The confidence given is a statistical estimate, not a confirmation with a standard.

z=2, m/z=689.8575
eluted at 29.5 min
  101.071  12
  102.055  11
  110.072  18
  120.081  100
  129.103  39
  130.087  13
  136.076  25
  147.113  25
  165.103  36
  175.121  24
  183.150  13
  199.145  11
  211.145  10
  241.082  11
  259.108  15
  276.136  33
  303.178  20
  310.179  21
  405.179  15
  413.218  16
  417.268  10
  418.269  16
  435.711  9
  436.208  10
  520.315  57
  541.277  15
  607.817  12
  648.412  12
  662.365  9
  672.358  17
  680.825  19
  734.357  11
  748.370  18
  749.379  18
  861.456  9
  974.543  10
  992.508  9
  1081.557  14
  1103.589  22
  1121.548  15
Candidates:
* FQEYYKPIYK (secure)
Modifications: none
Formula: C69H95N13O17
Precursor error: +2.6 ppm
Explained intensity: 57%
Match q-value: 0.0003
Precursor neutral mass: 1377.700 Da
Stretches of unproven order: F1-Q2, P7-I8
Explained peaks:
  101.071  12 <Q immonium>
  102.055  11 <E immonium>
  110.072  18 <unknown>
  120.081  100 <F immonium>
  129.103  39 <y1-H2O>
  130.087  13 <y1-NH3>
  136.076  25 <Y immonium>
  147.113  25 <y1>
  165.103  36 <unknown>
  175.121  24 <unknown>
  183.150  13 <internal PI-CO>
  199.145  11 <unknown>
  211.145  10 <internal PI>
  241.082  11 <unknown>
  259.108  15 <b2-NH3>
  276.136  33 <b2>
  303.178  20 <unknown>
  310.179  21 <y2>
  405.179  15 <b3>
  413.218  16 <unknown>
  417.268  10 <unknown>
  418.269  16 <unknown>
  435.711  9 <unknown>
  436.208  10 <unknown>
  520.315  57 <y4>
  541.277  15 <unknown>
  607.817  12 <y9-NH3(2+)>
  648.412  12 <y5>
  662.365  9 <unknown>
  672.358  17 <unknown>
  680.825  19 <unknown>
  734.357  11 <unknown>
  748.370  18 <unknown>
  749.379  18 <unknown>
  861.456  9 <unknown>
  974.543  10 <y7>
  992.508  9 <unknown>
  1081.557  14 <unknown>
  1103.589  22 <y8>
  1121.548  15 <unknown>

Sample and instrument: Material from Saccharomyces cerevisiae was analysed. Sample conditions: material: mitochondria; genotype: fmp40 deletion; method: Orbitrap Exploris 480, DDA positive mode. Peptides were produced with trypsin as the protease. Acquired with HCD fragmentation.